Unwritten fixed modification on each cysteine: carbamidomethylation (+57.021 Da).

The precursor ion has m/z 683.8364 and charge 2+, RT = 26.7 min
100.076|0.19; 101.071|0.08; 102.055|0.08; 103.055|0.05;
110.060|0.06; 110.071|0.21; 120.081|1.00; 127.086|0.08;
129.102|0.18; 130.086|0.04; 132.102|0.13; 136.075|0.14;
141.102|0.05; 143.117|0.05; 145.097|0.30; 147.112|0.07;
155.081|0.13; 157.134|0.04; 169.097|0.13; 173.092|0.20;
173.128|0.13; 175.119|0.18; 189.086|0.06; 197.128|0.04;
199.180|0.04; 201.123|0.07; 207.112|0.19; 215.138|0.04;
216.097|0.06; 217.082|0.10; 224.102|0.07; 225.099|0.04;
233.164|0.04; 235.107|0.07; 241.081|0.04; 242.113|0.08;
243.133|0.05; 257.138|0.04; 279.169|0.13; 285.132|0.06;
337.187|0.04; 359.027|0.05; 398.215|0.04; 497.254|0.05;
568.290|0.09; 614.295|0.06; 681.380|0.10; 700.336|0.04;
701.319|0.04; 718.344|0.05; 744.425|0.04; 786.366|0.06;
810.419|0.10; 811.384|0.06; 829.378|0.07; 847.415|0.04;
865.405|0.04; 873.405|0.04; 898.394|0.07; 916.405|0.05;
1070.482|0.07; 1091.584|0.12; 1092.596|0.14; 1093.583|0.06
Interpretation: ATSEIFHSQSFL
Confidence: confident, 99%
Monoisotopic mass: 1365.6565 Da | Bonds covered: 7 of 11 | Protein: Septin-10 (SEPTIN10, Q9P0V9) | Protein positions: 425-436 | Taxon: Homo sapiens | Precursor neutral mass: 1365.658 Da | Peptide ends: one end was not made by the enzyme | Order taken from the database: A1-T2, S3-I5, Q9-S10
Marked peaks: Imm-F = 120.081 | a2 = 145.097 | Imm-H = 110.071 | b2 = 173.092 | int. SF-CO = 207.112 | y1 = 132.102 | b2-H2O = 155.081 | y2 = 279.169 | int. SE = 217.082 | Imm-Q = 101.071 | b3-H2O = 242.113 | Imm-E = 102.055 | int. SF = 235.107 | b10-H2O = 1070.482 | int. FH = 285.132 | b7 = 786.366 | int. SQ = 216.097 | int. TS = 189.086 | y6 = 718.344 | int. EI = 243.133 | y6-NH3 = 701.319 | y7-H2O = 847.415 | int. HS = 225.099 | y6-H2O = 700.336 | b8 = 873.405 | y7 = 865.405 | int. IFH = 398.215 | int. FH-CO = 257.138 | int. EI-CO = 215.138

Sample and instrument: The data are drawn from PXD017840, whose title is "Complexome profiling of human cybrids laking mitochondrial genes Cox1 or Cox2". Organism of origin: Homo sapiens. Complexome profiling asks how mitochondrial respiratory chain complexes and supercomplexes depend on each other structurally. Sample conditions: run type: fraction series; strain: 143B osteosarcoma-derived cybrid; genotype: lacking mitochondrial MT-CO2 (Cox2); extract: blue-native gel slice, in-gel tryptic digest; fraction: 30. Digestion of the proteins employed trypsin. Acquisition details: instrument Q Exactive, fragmentation HCD.